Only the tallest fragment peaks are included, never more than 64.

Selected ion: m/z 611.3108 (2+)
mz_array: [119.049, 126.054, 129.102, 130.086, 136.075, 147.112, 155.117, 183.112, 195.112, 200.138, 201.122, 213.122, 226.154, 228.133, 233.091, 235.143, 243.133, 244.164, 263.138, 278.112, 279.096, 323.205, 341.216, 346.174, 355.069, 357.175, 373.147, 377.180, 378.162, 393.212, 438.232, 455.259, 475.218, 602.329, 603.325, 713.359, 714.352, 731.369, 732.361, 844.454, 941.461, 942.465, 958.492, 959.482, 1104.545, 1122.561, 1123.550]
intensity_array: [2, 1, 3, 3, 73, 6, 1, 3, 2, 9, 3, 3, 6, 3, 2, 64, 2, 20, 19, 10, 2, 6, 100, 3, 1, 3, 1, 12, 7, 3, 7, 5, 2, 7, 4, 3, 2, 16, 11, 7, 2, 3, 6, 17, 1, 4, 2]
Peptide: VYN(deam)IEFNPPK
Estimated confidence: 98%
Modifications: deamidation on N3; Calculated monoisotopic mass: 1220.6077 Da; Share of listed intensity explained: 80%; Protein: GTP:AMP phosphotransferase AK3, mitochondrial (AK3, Q9UIJ7); Location: 137-146; Order not fixed by the main ion series: V1-Y2
Interpreted peaks: 147.112 [y1 +K], 244.164 [y2 +P], 341.216 [y3 +P], 455.259 [y4 +N], 602.329 [y5 +F], 731.369 [y6 +E], 844.454 [y7 +I], 959.482 [y8 +N(deam)], 263.138 [b2 +VY], 378.162 [b3 +N(deam)], 129.102 [y1-H2O], 130.086 [y1-NH3], 226.154 [y2-H2O], 323.205 [y3-H2O], 438.232 [y4-NH3], 713.359 [y6-H2O], 941.461 [y8-H2O], 235.143 [a2], 195.112 [internal-PP], 243.133 [internal-IE], 279.096 [internal-YN(deam)], 136.075 [immonium Y]

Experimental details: Sample origin: Homo sapiens. Digestion: trypsin. The experiment used HCD for fragmentation.